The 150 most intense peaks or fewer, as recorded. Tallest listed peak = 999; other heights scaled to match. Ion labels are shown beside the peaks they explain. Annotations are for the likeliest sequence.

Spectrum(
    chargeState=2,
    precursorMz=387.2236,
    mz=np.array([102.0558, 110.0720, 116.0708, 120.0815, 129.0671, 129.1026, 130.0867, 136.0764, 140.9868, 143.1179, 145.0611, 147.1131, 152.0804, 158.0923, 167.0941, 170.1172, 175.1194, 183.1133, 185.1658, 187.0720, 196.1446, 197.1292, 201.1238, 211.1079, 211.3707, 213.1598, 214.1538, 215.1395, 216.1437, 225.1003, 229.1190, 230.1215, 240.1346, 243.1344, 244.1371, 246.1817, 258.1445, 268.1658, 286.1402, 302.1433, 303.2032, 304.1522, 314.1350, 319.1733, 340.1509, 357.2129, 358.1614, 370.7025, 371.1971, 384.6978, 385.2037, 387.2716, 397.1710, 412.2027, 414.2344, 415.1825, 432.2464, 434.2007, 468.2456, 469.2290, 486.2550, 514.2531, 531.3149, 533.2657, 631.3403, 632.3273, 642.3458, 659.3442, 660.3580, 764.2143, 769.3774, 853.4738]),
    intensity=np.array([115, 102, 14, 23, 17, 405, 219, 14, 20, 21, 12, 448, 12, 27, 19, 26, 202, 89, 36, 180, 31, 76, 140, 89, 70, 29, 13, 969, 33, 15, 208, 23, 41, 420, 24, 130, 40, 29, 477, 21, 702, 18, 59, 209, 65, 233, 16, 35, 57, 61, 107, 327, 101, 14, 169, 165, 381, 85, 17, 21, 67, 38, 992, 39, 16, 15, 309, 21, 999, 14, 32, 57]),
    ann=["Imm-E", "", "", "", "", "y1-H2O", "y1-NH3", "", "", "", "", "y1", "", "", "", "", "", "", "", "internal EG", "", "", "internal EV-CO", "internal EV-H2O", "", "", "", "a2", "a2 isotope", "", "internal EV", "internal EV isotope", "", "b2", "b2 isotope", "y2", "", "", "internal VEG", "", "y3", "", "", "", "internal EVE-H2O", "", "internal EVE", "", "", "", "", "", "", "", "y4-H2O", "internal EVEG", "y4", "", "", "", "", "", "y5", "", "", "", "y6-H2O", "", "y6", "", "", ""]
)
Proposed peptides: {"IEVEGVK": 0.99}
Modified residues: none | Theoretical neutral mass: 772.4331 Da | Precursor mass error: -0.5 ppm | Intensity explained: 74% | Bond coverage: 6 of 6 | Order not shown by the fragments: none

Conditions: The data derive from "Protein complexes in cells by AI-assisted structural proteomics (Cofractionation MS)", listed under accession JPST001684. Sample from Bacillus subtilis subsp. subtilis str. 168. The sample: strain: 168. Digestion enzyme: trypsin. Tandem mass spectra were obtained on Q Exactive.